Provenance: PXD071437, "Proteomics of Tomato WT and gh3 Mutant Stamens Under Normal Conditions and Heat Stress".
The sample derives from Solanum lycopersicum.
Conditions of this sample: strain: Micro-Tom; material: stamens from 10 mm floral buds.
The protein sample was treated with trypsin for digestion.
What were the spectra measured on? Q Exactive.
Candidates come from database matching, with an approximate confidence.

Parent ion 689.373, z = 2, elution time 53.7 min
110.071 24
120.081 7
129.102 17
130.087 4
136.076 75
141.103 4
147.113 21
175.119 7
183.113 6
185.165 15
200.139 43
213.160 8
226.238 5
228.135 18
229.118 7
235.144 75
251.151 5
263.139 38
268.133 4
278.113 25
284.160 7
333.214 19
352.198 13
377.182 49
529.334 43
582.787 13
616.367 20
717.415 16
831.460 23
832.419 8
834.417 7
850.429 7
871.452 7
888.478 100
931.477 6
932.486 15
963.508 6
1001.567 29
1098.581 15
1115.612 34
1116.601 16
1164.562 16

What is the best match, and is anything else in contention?
#1 VYNLGNTSPVSVK, 99%

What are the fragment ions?
129.102,y1-H2O
130.087,y1-NH3
136.076,Y immonium
147.113,y1
200.139,NL-CO internal
228.135,NL internal
235.144,a2
263.139,b2
278.113,YN internal
284.160,SPV internal
333.214,y3
377.182,b3
529.334,y5
616.367,y6
717.415,y7
831.460,y8
871.452,y9-NH3
888.478,y9
1001.567,y10
1098.581,y11-NH3
1115.612,y11

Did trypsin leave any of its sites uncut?
No.

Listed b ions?
b2 and b3.